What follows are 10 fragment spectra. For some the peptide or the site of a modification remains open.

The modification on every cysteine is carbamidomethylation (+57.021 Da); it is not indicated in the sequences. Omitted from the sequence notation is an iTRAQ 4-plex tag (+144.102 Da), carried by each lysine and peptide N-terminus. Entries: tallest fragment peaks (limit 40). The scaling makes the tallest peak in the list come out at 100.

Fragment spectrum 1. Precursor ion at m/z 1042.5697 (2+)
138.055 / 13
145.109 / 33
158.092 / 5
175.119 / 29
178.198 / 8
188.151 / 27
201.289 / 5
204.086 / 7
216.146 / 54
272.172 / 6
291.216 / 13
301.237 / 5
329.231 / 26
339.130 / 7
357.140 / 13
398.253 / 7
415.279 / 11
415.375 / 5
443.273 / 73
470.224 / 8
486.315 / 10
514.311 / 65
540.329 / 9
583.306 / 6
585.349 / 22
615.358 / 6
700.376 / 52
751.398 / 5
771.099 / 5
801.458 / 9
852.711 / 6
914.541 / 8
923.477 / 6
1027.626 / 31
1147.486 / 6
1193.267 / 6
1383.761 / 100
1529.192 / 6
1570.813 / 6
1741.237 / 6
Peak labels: no ion series assigned
Interpretation: no reliable match

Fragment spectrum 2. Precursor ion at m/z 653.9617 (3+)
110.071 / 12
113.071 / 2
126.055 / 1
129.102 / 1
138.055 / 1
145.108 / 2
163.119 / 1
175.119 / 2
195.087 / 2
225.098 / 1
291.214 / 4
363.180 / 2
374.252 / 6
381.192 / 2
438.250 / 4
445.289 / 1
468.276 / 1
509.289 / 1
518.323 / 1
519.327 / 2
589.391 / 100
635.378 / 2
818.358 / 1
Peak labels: no ion series assigned
Interpretation: unidentified

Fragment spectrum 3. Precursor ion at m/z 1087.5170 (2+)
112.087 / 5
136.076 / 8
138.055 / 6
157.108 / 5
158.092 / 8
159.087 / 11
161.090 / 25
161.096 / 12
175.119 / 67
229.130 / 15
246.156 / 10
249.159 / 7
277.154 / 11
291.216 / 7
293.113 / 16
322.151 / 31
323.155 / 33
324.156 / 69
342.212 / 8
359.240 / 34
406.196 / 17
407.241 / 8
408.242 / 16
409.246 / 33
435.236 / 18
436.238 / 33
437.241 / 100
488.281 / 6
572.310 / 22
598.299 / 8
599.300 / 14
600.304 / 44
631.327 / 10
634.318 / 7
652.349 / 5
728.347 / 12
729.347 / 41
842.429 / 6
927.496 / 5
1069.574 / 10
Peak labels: no ion series assigned
Interpretation: no confident match

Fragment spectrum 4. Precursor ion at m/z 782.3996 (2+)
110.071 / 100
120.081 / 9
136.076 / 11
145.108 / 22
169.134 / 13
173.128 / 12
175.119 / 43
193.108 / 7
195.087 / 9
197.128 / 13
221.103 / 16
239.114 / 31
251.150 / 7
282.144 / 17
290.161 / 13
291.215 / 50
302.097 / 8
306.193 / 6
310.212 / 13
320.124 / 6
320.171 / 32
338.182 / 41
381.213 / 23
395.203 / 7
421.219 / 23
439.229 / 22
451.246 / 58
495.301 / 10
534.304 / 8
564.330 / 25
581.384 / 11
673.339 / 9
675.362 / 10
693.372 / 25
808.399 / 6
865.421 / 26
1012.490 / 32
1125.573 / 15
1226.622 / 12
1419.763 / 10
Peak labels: no ion series assigned
Interpretation: unknown

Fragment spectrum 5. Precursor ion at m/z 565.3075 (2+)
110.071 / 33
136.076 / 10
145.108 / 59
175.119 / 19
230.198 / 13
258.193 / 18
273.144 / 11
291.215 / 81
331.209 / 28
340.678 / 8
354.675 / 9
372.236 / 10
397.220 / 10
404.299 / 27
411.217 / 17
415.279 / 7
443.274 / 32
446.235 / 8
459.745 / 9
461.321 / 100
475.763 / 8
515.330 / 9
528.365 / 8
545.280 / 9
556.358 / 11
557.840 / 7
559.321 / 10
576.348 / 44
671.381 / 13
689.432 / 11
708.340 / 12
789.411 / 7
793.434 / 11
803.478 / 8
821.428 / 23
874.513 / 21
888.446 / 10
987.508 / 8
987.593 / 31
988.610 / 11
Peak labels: no ion series assigned
Interpretation: not identified

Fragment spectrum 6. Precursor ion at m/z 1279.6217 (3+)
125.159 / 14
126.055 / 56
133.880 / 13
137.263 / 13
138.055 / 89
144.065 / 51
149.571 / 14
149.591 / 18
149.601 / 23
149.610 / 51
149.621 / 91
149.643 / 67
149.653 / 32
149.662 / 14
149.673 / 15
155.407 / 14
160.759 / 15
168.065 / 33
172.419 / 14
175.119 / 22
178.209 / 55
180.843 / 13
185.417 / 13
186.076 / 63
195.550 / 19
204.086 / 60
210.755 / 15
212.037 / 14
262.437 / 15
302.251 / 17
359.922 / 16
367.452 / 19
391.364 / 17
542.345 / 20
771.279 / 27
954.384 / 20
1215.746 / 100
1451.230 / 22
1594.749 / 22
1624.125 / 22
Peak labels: no ion series assigned
Interpretation: none found

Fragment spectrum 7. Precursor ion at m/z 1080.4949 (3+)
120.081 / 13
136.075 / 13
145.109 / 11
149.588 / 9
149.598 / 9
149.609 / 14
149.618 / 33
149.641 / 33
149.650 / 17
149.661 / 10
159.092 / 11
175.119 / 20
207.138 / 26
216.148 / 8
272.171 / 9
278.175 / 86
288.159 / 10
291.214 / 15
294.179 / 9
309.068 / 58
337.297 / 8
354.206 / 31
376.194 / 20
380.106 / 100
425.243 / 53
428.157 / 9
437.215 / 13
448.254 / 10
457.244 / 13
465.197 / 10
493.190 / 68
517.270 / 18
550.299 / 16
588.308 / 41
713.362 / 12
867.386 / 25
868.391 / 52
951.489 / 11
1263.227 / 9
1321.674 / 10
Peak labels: no ion series assigned
Interpretation: none found

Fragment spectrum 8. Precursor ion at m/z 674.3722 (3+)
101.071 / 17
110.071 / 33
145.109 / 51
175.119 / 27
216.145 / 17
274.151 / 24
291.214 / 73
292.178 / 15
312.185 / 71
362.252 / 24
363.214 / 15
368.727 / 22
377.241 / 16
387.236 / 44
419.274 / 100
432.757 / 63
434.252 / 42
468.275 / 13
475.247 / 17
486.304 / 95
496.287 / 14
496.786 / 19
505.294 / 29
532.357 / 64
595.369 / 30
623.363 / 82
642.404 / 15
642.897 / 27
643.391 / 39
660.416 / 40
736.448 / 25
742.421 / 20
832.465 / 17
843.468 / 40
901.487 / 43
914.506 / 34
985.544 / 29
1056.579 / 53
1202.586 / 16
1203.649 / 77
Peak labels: no ion series assigned
Interpretation: no confident match

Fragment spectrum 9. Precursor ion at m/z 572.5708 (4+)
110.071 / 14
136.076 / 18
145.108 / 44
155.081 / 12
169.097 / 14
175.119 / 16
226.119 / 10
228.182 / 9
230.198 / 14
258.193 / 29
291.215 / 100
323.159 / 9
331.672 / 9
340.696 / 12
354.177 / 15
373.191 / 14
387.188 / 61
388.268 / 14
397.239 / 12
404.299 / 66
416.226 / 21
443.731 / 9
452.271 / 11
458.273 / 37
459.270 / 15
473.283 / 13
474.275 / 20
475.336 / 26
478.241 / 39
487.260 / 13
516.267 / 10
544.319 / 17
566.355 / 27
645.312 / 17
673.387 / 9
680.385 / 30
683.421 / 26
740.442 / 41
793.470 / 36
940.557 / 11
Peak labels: no ion series assigned
Interpretation: unassigned

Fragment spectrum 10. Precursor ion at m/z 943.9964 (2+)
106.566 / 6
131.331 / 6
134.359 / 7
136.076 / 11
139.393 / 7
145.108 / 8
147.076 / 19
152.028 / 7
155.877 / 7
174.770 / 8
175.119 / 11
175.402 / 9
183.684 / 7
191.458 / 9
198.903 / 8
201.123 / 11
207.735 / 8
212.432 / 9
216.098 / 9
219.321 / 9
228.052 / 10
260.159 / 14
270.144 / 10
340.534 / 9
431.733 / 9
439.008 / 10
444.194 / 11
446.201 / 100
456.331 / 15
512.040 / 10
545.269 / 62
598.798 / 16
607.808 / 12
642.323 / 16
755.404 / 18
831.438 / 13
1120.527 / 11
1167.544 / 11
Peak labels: no ion series assigned
Interpretation: no confident match

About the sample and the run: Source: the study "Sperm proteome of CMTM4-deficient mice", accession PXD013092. Sample from Mus musculus. Experimental condition: material: sperm; itraq mix: Cmtm4 knockout and wild type. The proteins had been digested by trypsin. Run on Q Exactive.